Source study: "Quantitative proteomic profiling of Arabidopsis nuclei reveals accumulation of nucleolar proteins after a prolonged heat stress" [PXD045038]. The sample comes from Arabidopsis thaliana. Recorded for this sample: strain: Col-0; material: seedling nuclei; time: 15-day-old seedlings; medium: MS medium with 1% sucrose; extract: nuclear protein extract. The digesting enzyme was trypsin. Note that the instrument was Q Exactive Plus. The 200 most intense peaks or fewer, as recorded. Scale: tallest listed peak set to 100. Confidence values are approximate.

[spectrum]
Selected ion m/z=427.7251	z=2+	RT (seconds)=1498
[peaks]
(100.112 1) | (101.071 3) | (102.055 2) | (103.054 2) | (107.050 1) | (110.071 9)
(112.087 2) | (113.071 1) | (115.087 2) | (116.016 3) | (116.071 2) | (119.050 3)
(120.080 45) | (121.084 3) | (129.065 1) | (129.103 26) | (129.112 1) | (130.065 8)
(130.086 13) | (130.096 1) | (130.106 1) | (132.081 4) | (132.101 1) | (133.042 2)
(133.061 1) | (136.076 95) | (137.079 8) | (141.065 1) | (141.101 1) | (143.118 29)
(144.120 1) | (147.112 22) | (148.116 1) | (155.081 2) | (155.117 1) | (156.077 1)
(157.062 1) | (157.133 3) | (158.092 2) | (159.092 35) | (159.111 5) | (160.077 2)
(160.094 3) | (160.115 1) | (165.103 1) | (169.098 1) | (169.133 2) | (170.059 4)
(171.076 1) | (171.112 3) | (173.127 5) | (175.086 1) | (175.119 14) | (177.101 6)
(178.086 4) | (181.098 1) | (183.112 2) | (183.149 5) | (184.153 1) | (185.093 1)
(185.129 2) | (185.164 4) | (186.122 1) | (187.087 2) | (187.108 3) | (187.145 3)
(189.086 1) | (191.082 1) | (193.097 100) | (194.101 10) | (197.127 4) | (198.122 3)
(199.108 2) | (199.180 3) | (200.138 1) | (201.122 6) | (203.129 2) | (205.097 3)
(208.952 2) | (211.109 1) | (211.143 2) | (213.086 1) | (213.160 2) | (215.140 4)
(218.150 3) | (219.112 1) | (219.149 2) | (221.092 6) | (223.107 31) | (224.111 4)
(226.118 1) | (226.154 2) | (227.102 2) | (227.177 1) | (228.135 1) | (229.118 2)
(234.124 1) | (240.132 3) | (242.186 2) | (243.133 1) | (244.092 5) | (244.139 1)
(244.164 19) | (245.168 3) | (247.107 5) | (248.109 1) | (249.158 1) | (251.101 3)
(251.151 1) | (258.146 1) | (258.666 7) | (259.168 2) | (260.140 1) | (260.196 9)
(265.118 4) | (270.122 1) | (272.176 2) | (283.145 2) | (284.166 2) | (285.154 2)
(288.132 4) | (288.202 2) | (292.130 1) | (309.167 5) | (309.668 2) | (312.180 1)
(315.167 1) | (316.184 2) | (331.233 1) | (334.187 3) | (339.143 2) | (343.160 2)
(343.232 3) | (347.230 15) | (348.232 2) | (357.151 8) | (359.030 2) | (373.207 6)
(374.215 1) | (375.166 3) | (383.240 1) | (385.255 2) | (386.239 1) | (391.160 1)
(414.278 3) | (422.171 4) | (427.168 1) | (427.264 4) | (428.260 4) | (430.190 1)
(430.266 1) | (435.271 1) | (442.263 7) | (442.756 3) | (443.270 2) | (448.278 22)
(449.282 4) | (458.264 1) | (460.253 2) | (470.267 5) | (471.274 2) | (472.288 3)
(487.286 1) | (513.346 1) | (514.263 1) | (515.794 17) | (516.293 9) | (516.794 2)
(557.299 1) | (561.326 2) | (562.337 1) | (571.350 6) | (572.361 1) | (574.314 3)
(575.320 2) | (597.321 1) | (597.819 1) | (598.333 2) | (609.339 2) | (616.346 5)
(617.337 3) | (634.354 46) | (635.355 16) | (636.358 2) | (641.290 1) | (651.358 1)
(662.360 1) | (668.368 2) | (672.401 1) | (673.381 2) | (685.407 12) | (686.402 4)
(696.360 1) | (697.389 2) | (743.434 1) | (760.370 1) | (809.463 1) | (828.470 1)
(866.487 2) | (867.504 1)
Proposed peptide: GYWTSLK
Est. probability: 0.99
Competing matches: n/a
Modifications: none
Chemical formula: C41H59N9O11
Monoisotopic mass: 853.4334 Da
Intensity explained: 48%
Bond coverage: 5 of 6
Protein match: Large ribosomal subunit protein bL32c (rpl32, P61847)
Precursor neutral mass: 853.436 Da
Explained peaks: 129.103 = y1-H2O, 130.086 = y1-NH3, 136.076 = imm. Y, 137.079 = imm. Y 13C, 147.112 = y1, 148.116 = y1 13C, 159.092 = imm. W, 160.094 = imm. W 13C, 171.076 = int TS-H2O, 173.127 = int SL-CO, 183.112 = int SL-H2O, 189.086 = int TS, 193.097 = a2, 194.101 = a2 13C, 201.122 = int SL, 221.092 = b2, 242.186 = y2-H2O, 260.140 = int WT-CO, 260.196 = y2, 270.122 = int WT-H2O, 288.132 = int WT, 309.167 = y5-NH3++, 309.668 = y5-NH3++ 13C, 347.230 = y3, 348.232 = y3 13C, 375.166 = int WTS, 430.266 = y4-H2O, 448.278 = y4, 449.282 = y4 13C, 616.346 = y5-H2O, 617.337 = y5-NH3, 634.354 = y5, 635.355 = y5 13C, 636.358 = y5 13C2